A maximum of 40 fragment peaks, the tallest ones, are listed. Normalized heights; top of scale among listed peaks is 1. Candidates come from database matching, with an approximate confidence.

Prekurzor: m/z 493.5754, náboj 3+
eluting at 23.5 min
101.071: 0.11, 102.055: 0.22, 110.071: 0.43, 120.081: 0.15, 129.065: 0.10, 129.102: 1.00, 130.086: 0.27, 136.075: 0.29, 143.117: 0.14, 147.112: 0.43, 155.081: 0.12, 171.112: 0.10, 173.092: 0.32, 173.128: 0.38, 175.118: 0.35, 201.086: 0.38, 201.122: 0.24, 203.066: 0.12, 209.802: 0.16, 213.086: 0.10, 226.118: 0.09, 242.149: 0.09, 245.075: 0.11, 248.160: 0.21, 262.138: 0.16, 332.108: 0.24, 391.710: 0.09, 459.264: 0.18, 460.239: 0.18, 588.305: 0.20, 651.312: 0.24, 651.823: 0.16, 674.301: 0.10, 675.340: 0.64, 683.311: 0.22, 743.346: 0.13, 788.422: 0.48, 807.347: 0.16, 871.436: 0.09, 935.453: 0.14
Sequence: LSDEVKDSPM(ox)VDK (highly likely, 85%); or LSDEVKDSP(ox)MVDK (less likely, 15%)
PTMs: oxidation on M10 | Formula: C61H103N15O25S | Theoretical neutral mass: 1477.6970 Da | Share of listed intensity explained: 41% | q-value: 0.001 | Termini: one end was not made by the enzyme | Order not shown by the fragments: D3-V5, D7-V11
Peak labels for the first candidate:
y1+	147.11
y2+	262.14
y7+	807.35
y8+	935.45
y12++	683.31
b2+	201.12
y1-H2O+	129.10
y1-NH3+	130.09
y12-CH4SO++	651.31
y12-H2O++	674.30
a2+	173.13
int SDE	332.11
E immonium	102.06

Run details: Protease used: trypsin. For these measurements the instrument was Q Exactive HF.